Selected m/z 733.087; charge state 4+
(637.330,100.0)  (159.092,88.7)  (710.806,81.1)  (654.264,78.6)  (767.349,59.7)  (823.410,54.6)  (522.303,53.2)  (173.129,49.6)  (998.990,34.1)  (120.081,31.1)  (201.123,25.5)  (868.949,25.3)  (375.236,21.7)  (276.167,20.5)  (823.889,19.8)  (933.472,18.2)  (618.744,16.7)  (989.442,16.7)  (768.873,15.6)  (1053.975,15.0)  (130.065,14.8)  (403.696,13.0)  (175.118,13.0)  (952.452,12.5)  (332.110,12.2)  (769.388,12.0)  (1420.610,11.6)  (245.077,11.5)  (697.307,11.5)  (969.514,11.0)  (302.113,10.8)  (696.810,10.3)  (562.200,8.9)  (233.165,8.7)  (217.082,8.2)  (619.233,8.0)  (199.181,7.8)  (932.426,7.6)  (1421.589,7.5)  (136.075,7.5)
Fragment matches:
175.12 y1 +R
276.17 y2 +T
375.24 y3 +V
522.30 y4 +F
637.33 y5 +D
823.41 y6 +W
952.45 y7 +E
302.11 b2 +DW
562.20 b9++
618.74 b10++ +L
654.26 b11++ +A
1420.61 b12 +I
710.81 b12++
767.35 b13++ +L
823.89 b14++ +I
989.44 b17++ +TDD
403.70 y6-NH3++
173.13 internal VT-CO
201.12 internal VT
217.08 internal ES
245.08 internal DE
332.11 internal TDD
120.08 imm. F
159.09 imm. W
Proposed peptides:
1) DWC[Carbamidomethyl]NGHESHLAILITDDEWDFVTR - secure, 99%
Molecular formula: C129H185N35O42S
Calculated mass: 2928.3137 Da
Matched intensity: 79%
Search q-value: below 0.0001

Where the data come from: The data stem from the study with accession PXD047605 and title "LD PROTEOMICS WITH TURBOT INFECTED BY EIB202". The sample comes from Scophthalmus maximus. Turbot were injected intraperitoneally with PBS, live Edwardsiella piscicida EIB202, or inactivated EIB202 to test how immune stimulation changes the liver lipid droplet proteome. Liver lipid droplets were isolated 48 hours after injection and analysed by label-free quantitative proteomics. Experimental condition: material: liver lipid droplets; time: 48 hours post-injection; treatment: PBS injection (control). Enzyme used for proteolysis: trypsin. These are HCD spectra acquired on Q Exactive HF.